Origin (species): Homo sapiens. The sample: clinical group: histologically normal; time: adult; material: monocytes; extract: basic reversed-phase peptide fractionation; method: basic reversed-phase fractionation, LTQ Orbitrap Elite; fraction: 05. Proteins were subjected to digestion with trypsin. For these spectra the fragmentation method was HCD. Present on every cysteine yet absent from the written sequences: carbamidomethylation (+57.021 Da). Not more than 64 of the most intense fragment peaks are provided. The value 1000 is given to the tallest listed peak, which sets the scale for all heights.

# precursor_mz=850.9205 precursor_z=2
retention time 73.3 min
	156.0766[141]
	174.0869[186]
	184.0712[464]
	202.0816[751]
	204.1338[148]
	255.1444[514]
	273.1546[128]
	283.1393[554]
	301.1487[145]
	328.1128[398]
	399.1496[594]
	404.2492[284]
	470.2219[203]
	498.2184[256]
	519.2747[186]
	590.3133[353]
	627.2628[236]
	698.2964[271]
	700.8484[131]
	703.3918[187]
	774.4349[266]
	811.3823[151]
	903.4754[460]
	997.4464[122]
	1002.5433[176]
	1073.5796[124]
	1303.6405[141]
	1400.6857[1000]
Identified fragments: 204.1338 = y2 +GK; 404.2492 = y4 +SL; 519.2747 = y5 +D; 590.3133 = y6 +A; 703.3918 = y7 +L; 774.4349 = y8 +A; 903.4754 = y9 +E; 1002.5433 = y10 +V; 1073.5796 = y11 +A; 1303.6405 = y13 +DD; 1400.6857 = y14 +P; 700.8484 = y14(2+); 202.0816 = b2 +[Carbamyl]-GT; 301.1487 = b3 +V; 184.0712 = b2-18; 283.1393 = b3-18; 174.0869 = a2; 273.1546 = a3; 328.1128 = internal-PDD; 399.1496 = internal-PDDA; 498.2184 = internal-PDDAV; 627.2628 = internal-PDDAVE
ID: [Carbamyl]-GTVPDDAVEALADSLGK [very strong]
Modified residues: carbamylation on the N-terminus
Explained intensity: 84%
Cleavages seen: 12 of 16
Protein match: Calpastatin (CAST, P20810)
Protein positions: 427-443
Species: Homo sapiens
Observed mass: 1699.826 Da